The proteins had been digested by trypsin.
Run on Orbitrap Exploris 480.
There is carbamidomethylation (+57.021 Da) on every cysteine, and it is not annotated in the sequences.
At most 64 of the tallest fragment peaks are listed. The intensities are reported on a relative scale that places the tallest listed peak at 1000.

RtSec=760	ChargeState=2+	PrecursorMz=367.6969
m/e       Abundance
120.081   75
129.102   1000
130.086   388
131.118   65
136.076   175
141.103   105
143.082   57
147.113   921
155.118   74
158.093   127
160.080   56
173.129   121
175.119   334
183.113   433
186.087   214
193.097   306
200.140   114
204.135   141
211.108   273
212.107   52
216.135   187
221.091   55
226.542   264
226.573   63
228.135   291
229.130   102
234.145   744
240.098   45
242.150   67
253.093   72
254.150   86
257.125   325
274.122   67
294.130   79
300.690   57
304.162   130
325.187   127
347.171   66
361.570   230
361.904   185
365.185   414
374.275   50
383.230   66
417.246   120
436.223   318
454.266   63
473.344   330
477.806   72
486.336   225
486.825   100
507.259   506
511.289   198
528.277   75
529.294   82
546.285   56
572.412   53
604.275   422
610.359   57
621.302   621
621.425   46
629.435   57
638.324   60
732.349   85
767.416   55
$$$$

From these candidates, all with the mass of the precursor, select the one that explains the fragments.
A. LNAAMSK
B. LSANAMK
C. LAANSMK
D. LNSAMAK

(A)

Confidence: confident
Peak identities: y1-18 at 129.102, y1-17 at 130.086, int(AA) at 143.082, y1 at 147.113, int(NA-28) at 158.093, int(NA) at 186.087, a2 at 200.140, b2-17 at 211.108, y2-18 at 216.135, b2 at 228.135, y2 at 234.145, int(NAA) at 257.125, int(AAM) at 274.122, y3-18 at 347.171, y3 at 365.185, y4 at 436.223, y5 at 507.259, y6-17 at 604.275, y6 at 621.302